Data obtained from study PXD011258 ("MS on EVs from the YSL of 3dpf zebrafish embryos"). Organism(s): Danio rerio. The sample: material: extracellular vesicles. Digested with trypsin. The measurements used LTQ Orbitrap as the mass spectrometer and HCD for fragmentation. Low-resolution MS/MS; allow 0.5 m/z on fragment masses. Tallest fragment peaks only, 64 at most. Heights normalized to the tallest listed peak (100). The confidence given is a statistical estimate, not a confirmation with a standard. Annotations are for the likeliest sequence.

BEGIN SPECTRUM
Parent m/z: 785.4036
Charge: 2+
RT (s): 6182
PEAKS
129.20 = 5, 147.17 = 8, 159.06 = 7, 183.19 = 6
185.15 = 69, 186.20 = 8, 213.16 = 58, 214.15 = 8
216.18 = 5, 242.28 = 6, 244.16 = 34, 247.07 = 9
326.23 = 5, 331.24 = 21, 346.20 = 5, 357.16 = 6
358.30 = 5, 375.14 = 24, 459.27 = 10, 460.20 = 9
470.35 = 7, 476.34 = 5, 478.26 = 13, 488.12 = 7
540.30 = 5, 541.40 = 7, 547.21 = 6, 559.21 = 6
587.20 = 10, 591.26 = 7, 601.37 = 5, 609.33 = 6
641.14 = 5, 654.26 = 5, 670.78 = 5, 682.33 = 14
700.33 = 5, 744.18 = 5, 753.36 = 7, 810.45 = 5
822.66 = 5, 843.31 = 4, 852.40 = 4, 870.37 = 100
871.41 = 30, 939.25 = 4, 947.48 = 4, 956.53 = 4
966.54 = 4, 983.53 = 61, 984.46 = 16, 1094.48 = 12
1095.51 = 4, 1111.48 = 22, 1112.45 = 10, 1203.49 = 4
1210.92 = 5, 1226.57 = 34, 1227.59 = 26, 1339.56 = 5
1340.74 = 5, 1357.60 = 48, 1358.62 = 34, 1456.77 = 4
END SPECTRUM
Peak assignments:
870.37 → y8
185.15 → a2
983.53 → y9
213.16 → b2
1357.60 → y12
244.16 → y2
1226.57 → y11
1358.62 → y12 13C
1227.59 → y11 13C
1111.48 → y10
331.24 → y3
984.46 → y9 13C
682.33 → y6 or b6-H2O
478.26 → y4
1094.48 → y10-NH3
459.27 → b4
1112.45 → y10 13C
587.20 → b5
147.17 → y1
559.21 → a5
1339.56 → y12-H2O
326.23 → b3-H2O
700.33 → b6
1340.74 → y12-H2O 13C
966.54 → y9-NH3
1095.51 → y10-NH3 13C
1456.77 → y13
852.40 → y8-H2O
What it could be: {"LVMDQISTGFFSPK": "high"}
Molecular formula: C72H112N16O21S
Calculated mass: 1568.7909 Da
Precursor error: +1.1 ppm
Explained intensity: 72%
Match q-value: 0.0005
From protein: Alpha-1,4 glucan phosphorylase (pygb, A4IG19)
Organism: Danio rerio
Residues the ladder does not order: S7-F10